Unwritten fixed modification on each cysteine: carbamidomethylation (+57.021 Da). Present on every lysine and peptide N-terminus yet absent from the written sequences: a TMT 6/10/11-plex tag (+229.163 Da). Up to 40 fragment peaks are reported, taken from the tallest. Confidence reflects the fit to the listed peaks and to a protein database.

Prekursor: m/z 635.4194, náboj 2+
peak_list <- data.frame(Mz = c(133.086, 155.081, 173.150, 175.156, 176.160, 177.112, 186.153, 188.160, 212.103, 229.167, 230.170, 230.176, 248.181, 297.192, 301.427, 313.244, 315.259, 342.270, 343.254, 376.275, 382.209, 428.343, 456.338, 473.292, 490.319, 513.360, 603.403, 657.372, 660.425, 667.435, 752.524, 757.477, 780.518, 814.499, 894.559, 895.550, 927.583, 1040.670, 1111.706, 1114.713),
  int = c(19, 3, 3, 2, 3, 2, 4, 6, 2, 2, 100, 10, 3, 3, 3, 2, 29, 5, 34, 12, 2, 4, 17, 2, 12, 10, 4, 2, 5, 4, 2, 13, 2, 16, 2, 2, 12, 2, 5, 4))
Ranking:
* ILGPGLNK (prob. 99%)
Mods: only the fixed ones | Chemical formula: C53[13C]8H106N12[15N]2O14 | Explained intensity: 78% | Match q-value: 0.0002 | Organism: Mus musculus
Annotated peaks: {"int(GP)": 155.081, "int(GPG)": 212.103, "tag ion": 230.170, "a1": 315.259, "b1": 343.254, "y1": 376.275, "int(PGLN)": 382.209, "a2": 428.343, "b2": 456.338, "y2-NH3": 473.292, "y2": 490.319, "b3": 513.360, "y3": 603.403, "y4": 660.425, "b5": 667.435, "a6": 752.524, "y5": 757.477, "b6": 780.518, "y6": 814.499, "b7": 894.559, "y7": 927.583}

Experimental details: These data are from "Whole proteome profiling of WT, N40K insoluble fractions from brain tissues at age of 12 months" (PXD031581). Sampled organism(s): Mus musculus. Conditions of this sample: run type: fraction series; material: hippocampus; time: 12 months of age; extract: RIPA-insoluble fraction (8 M urea, 2% SDS); tmt mix: wild type and N40K transgenic; fraction: 36. Peptides were generated by digestion with trypsin. The mass spectrometer used was Q Exactive HF, with HCD as the fragmentation method.